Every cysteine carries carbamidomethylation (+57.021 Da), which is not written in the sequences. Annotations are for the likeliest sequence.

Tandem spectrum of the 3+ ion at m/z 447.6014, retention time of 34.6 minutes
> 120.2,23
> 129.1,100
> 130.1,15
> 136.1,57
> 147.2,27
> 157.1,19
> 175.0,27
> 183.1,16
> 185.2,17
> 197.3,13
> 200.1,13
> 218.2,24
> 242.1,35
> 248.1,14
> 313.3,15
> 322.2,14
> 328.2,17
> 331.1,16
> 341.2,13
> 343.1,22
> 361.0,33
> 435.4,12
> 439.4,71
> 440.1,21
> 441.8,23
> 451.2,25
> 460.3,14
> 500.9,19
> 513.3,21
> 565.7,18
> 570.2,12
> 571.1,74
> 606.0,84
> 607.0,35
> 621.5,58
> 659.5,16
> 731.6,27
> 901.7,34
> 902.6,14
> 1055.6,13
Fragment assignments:
| m/z | ion |
|---|---|
| 147.2 | y1+ |
| 218.2 | y2+ |
| 659.5 | y7+ |
| 901.7 | y10+ |
| 451.2 | y10++ |
| 500.9 | y11++ |
| 621.5 | y14++ |
| 157.1 | b2+ |
| 341.2 | b4+ |
| 129.1 | a2+ or y1-H2O+ |
| 313.3 | y3-H2O+ or a4+ |
| 441.8 | precursor-H2O+++ |
| 902.6 | y10+ M+1 |
Proposed sequence: VGALVGGKDAAALAK (99%)
Chemical formula: C59H105N17O18
Theoretical neutral mass: 1339.7823 Da
Precursor error: +0.0 ppm
Bond coverage: 7 of 14
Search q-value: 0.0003

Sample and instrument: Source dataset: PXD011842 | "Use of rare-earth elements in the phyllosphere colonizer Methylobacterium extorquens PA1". Organism of origin: Methylorubrum extorquens PA1. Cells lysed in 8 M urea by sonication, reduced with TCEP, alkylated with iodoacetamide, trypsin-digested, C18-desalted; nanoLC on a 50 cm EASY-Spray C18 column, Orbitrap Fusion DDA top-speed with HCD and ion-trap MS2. Recorded for this sample: strain: PA1; material: bacterial cells. Peptides were generated by digestion with trypsin. Instrument and fragmentation method: Orbitrap Fusion, HCD. Fragment masses are of low resolution, good to about 0.5 m/z.